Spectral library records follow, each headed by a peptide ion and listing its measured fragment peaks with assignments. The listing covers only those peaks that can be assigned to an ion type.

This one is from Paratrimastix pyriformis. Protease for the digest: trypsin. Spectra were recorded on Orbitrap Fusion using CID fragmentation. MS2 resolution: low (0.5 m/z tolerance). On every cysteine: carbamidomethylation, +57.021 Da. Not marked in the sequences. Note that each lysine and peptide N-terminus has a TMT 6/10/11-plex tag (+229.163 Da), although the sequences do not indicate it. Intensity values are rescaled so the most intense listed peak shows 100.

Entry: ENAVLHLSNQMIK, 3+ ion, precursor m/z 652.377
peak 376.38 79 y1; peak 447.51 100 b6 2+; peak 504.05 27 b7 2+; peak 547.37 42 b8 2+; peak 620.48 78 y3; peak 643.33 67 b4;
peak 646.57 53 precursor-H2O 3+; peak 734.00 25 b11 2+
Chance of being right: 98%

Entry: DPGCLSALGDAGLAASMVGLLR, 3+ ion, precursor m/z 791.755
peak 288.24 13 y2; peak 345.19 13 b1; peak 401.34 25 y3; peak 458.34 46 y4; peak 459.36 11 y4 13C; peak 522.31 11 b8 2+;
peak 557.38 30 y5; peak 558.39 12 y5 13C; peak 643.73 12 b11 2+; peak 672.56 70 b12 2+; peak 688.34 24 y6; peak 689.42 11 y6 13C;
peak 729.16 79 b13 2+; peak 764.71 100 b14 2+; peak 775.46 36 y7; peak 776.43 17 y7 13C; peak 800.10 36 b15 2+; peak 846.50 35 y8;
peak 847.52 20 y8 13C; peak 900.14 49 b17-H2O 2+; peak 917.56 27 y9; peak 987.42 31 b19 2+; peak 1043.77 35 b20 2+; peak 1087.74 10 y11
Chance of being right: 99%

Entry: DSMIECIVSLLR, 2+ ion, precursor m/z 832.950
peak 345.25 39 b1; peak 432.23 19 b2; peak 488.26 17 y4; peak 535.31 10 a3; peak 563.27 42 b3; peak 587.31 10 y5;
peak 676.37 39 b4; peak 677.36 9 b4 13C; peak 700.45 9 y6; peak 787.41 22 b5-H2O; peak 805.42 42 b5; peak 824.00 100 precursor-H2O 2+;
peak 860.60 51 y7; peak 965.36 38 b6; peak 971.67 10 y8-H2O; peak 989.64 56 y8; peak 1078.60 36 b7; peak 1102.71 37 y9;
peak 1177.74 27 b8; peak 1233.78 17 y10; peak 1246.71 16 b9-H2O; peak 1320.87 57 y11; peak 1321.87 16 y11 13C; peak 1359.83 22 b10-H2O;
peak 1377.81 10 b10
Chance of being right: 99%

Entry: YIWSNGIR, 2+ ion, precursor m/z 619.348
peak 175.12 5 y1; peak 230.23 29 y4 2+; peak 328.25 5 y3-NH3; peak 365.25 17 a1; peak 393.30 41 b1; peak 442.22 8 y4-NH3;
peak 459.26 5 y4; peak 478.36 10 a2; peak 506.31 41 b2; peak 546.26 11 y5; peak 610.55 100 precursor-H2O 2+; peak 664.37 4 a3;
peak 692.30 21 b3; peak 732.35 46 y6; peak 779.46 18 b4; peak 845.64 60 y7; peak 893.55 14 b5; peak 950.61 46 b6;
peak 1035.61 10 a7; peak 1063.57 27 b7; peak 1064.50 4 b7 13C
Chance of being right: 99%